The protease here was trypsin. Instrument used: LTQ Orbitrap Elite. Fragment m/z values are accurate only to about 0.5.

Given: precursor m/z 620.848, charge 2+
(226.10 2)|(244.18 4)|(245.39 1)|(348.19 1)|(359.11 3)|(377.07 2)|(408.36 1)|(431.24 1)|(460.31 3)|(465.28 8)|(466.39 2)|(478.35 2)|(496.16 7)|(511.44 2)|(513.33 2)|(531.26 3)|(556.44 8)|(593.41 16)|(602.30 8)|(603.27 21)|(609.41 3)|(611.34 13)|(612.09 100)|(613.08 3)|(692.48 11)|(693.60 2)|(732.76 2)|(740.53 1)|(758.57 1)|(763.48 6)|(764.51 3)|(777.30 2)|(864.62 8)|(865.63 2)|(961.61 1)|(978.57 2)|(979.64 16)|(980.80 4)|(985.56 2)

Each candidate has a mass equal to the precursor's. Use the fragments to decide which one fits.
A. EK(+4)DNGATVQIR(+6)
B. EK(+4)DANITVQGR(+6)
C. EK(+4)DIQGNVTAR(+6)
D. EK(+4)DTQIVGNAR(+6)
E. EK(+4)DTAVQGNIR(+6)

The answer is EK(+4)DTAVQGNIR(+6), option E. b and y ion matches: 6 for A, 6 for B, 5 for C, 7 for D and 11 for E.

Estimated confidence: 0.99
Identified fragments: 244.18 -> b2-H2O | 359.11 -> b3-H2O | 377.07 -> b3 | 408.36 -> y3 | 460.31 -> b4-H2O | 465.28 -> y4 | 466.39 -> y4 iso1 | 531.26 -> b5-H2O | 556.44 -> y10++ | 593.41 -> y5 | 612.09 -> prec-H2O++ | 692.48 -> y6 | 693.60 -> y6 iso1 | 763.48 -> y7 | 764.51 -> y7 iso1 | 864.62 -> y8 | 865.63 -> y8 iso1 | 979.64 -> y9 | 980.80 -> y9 iso1